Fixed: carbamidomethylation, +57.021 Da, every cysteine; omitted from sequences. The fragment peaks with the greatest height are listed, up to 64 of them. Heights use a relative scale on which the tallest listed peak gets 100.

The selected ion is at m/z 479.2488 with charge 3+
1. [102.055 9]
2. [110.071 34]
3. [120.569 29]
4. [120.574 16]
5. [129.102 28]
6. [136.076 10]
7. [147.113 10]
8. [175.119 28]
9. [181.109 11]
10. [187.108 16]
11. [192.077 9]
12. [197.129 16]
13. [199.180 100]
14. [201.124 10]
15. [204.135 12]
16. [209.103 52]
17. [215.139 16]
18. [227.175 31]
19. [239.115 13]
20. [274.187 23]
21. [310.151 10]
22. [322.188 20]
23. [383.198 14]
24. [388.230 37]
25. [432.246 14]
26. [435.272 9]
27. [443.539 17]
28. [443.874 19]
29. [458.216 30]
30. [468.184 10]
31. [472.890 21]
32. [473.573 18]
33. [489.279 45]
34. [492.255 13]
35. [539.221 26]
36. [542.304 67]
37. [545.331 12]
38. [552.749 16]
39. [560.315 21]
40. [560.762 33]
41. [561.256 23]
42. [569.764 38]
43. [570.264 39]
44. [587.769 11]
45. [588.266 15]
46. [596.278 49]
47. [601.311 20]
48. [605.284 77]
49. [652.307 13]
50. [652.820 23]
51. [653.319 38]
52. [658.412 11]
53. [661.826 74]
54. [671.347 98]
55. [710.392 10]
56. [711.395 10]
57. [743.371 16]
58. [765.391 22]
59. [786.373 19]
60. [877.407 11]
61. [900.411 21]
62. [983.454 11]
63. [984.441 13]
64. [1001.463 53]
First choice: LLAHTNDE[-18.0106]ATNVR (confidence 80%)
Neutral mass: 1434.725 Da
Fragment matches: 110.07 immonium H, 175.12 y1, 181.11 internal AH-CO, 199.18 a2, 209.10 internal AH, 227.18 b2, 239.12 internal HT, 274.19 y2, 310.15 internal AHT, 322.19 internal LAH, 383.20 b7²⁺, 388.23 y3, 435.27 b4, 468.18 internal HTND, 473.57 precursor-NH3³⁺, 489.28 y4, 542.30 y5-H2O, 560.32 y5, 560.76 y10-H2O²⁺, 561.26 y10-NH3²⁺, 569.76 y10²⁺, 570.26 y10²⁺ 13C, 596.28 y11-H2O²⁺, 605.28 y11²⁺, 652.82 y12-H2O²⁺, 653.32 y12-NH3²⁺, 661.83 y12²⁺, 671.35 y6, 765.39 b7, 786.37 y7, 900.41 y8, 983.45 y9-H2O, 984.44 y9-NH3, 1001.46 y9

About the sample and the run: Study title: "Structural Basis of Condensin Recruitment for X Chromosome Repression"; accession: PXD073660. The sample was prepared from Caenorhabditis elegans. The sample: treatment: BS3 cross-linking; dose: 0.5 mM BS3; extract: in-gel trypsin digest of cross-linked bands. The sample was digested using trypsin. Measured on Orbitrap Ascend.